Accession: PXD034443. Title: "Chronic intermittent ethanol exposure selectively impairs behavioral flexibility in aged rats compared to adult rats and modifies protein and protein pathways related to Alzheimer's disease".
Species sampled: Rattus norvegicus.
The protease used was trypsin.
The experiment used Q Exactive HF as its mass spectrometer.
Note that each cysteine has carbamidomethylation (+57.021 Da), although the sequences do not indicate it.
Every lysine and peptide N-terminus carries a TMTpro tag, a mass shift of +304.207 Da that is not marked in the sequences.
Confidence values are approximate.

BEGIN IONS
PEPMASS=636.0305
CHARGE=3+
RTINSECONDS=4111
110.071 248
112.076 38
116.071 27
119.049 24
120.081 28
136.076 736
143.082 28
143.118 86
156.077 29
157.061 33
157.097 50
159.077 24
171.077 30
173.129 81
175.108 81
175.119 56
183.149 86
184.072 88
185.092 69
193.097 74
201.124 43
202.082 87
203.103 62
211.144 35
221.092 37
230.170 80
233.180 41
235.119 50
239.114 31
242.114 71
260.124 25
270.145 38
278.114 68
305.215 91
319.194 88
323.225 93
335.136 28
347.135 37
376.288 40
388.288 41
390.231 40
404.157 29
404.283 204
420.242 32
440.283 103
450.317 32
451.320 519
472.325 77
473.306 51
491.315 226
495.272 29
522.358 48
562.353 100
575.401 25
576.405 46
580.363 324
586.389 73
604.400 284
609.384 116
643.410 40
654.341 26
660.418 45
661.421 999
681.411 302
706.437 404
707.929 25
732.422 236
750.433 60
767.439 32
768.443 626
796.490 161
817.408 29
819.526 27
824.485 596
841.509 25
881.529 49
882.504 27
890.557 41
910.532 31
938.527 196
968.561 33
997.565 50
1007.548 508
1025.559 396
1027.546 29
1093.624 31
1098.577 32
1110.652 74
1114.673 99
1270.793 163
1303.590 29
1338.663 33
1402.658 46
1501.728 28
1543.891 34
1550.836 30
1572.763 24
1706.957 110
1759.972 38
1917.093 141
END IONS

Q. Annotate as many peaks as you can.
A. 136.076 immonium Y, 173.129 internal SL-28, 184.072 internal NS-18, 193.097 internal GY-28, 201.124 internal SL, 202.082 internal NS, 221.092 internal GY, 278.114 internal YN, 305.215 intact tag, 335.136 internal GYN, 376.288 a1, 404.283 b1, 451.320 y1, 473.306 b2-18, 491.315 b2, 562.353 y2-18, 576.405 a3, 580.363 y2, 586.389 b3-18, 604.400 b3, 643.410 b4-18, 661.421 b4, 681.411 y3, 750.433 y4-18, 768.443 y4, 796.490 a5, 824.485 b5, 881.529 y5, 910.532 a6, 938.527 b6, 968.561 y6, 997.565 a7, 1007.548 b7-18, 1025.559 b7

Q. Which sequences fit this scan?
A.
#1 VSLGYNSLSTEK, probability 0.99

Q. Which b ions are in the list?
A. b1, b2, b3, b4, b5, b6 and b7.

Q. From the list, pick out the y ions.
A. y1, y2, y3, y4, y5 and y6.

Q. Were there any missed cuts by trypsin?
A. Zero.